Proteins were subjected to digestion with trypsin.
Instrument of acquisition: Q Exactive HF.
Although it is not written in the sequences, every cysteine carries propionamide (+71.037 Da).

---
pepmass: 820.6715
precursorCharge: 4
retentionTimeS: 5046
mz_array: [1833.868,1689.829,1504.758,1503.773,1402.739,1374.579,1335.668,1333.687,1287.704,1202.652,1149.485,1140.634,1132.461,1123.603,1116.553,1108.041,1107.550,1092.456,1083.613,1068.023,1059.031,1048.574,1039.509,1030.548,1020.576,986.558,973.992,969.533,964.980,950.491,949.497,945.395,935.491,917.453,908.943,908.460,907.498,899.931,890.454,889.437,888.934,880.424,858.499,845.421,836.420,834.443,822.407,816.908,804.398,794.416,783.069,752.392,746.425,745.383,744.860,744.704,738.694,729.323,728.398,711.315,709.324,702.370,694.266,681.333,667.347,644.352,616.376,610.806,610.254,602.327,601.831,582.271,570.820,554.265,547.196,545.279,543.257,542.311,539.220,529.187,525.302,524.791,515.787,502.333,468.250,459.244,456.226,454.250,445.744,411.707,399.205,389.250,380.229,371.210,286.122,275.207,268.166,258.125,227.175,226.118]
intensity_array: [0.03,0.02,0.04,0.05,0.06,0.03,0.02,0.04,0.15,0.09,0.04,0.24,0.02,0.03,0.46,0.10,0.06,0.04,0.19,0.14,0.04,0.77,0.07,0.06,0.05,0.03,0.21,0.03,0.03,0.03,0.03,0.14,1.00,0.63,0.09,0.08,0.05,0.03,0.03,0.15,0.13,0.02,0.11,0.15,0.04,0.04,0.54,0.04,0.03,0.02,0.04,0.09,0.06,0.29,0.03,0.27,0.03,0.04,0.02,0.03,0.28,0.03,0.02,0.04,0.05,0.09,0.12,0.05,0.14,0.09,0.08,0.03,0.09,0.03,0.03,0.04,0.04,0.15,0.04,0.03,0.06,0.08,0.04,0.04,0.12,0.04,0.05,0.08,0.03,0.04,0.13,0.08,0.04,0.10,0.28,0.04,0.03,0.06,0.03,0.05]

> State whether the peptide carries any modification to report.
Modifications to report: none.

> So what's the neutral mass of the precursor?
It is 3278.657 Da, since (m/z − 1.00728) × 4 gives that value.

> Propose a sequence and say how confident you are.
{"TGGGEHAVLLLPGMLGSGETDFGPQIENLNKK": "99%"}

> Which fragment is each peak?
{"internal PQ": 226.118, "internal LL": 227.175, "internal LPG": 268.166, "y2": 275.207, "internal PGM": 286.122, "y3": 389.250, "internal LPGM": 399.205, "b9(2+)": 411.707, "internal PGMLG": 456.226, "b10-18(2+)": 459.244, "b10(2+)": 468.250, "y4": 502.333, "b11-18(2+)": 515.787, "b11(2+)": 524.791, "b6": 539.220, "y9(2+)": 542.311, "internal PGMLGS": 543.257, "y10(2+)": 570.820, "b13(2+)": 601.831, "b13(2+) iso1": 602.327, "b7": 610.254, "y5": 616.376, "y11(2+)": 644.352, "b14(2+)": 667.347, "a8": 681.333, "b8": 709.324, "y6-17": 728.398, "y21(3+)": 744.704, "b16(2+)": 752.392, "a9": 794.416, "b9-18": 804.398, "y14(2+)": 816.908, "b9": 822.407, "y15-18(2+)": 836.420, "y15(2+)": 845.421, "y7": 858.499, "y16-17(2+)": 880.424, "a10": 907.498, "y17-17(2+)": 908.943, "y17(2+)": 917.453, "b10": 935.491, "y18-18(2+)": 964.980, "y8-17": 969.533, "y18(2+)": 973.992, "y8": 986.558, "a11": 1020.576, "y19(2+)": 1039.509, "b11": 1048.574, "y20(2+)": 1068.023, "y9": 1083.613, "y21-18(2+)": 1107.550, "y21-17(2+)": 1108.041, "y21(2+)": 1116.553, "y10-17": 1123.603, "y10": 1140.634, "b13": 1202.652, "y11": 1287.704, "b14": 1333.687, "y12": 1402.739, "y15": 1689.829}

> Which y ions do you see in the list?
y2, y3, y4, y5, y7, y8, y9, y10, y11, y12, y14, y15, y17, y18, y19, y20 and y21.

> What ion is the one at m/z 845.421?
It is y15(2+) at m/z 845.421: the last 15 residues (GETDFGPQIENLNKK), charge 2+.

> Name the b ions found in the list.
b6, b7, b8, b9, b10, b11, b13, b14 and b16.

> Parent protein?
Biphenyl hydrolase like (BPHL, F1MFG7), residues 68 to 99.